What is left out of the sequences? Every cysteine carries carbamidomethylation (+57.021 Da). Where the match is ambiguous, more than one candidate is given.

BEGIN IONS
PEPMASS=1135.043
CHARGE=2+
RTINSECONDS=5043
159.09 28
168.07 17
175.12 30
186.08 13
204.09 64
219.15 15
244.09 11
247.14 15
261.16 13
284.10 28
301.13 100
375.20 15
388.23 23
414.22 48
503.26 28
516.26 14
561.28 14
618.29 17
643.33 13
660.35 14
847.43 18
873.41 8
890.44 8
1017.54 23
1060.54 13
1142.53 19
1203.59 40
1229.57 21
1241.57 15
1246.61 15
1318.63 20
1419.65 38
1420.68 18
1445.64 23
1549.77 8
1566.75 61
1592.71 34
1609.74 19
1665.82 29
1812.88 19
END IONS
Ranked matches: unidentified
Measured neutral mass: 2268.071 Da

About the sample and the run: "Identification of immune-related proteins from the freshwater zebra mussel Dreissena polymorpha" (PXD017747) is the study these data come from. The sample was sourced from Dreissena polymorpha. The proteins had been digested by trypsin. Instrument: Q Exactive HF.